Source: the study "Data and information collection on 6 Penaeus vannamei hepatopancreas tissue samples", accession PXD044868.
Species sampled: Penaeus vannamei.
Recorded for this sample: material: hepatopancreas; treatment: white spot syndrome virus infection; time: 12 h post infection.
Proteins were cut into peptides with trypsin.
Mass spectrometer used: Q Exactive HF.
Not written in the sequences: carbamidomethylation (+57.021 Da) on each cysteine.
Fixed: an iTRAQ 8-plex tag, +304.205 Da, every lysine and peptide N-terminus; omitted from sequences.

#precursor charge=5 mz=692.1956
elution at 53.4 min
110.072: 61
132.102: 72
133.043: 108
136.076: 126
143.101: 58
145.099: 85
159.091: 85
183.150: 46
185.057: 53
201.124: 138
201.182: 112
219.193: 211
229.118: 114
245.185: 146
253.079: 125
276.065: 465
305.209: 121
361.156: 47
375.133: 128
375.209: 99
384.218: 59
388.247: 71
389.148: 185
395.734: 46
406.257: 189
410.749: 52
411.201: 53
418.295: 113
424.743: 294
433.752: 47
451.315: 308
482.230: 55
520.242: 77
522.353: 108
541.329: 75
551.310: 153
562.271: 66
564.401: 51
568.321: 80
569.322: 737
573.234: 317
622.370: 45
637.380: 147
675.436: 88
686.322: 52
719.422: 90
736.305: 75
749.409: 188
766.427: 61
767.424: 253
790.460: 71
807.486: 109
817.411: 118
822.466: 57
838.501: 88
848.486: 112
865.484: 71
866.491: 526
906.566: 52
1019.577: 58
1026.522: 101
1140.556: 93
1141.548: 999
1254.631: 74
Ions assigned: 451.315 = y1; 522.353 = y2; 637.380 = y3; 807.486 = y5; 418.295 = b1; 719.422 = b4; 790.460 = b5; 1019.577 = b7; 395.734 = y5-NH3^2+; 305.209 = whole tag
Candidate: LSVDATQIEINPLIETPQGQVVAVDAK
Confidence: 90%
Modified residues: only the fixed ones; Molecular formula: C139[13C]14H258N38[15N]2O49; Calculated mass: 3455.9337 Da; Mass error: +2.3 ppm; Explained intensity: 13%; Bond coverage: 8 of 26; Protein's organism: Penaeus vannamei; Observed mass: 3455.942 Da; Termini: one end was not made by the enzyme; Order not fixed by the main ion series: S2-D4, T6-Q7, I8-V22, A23-V24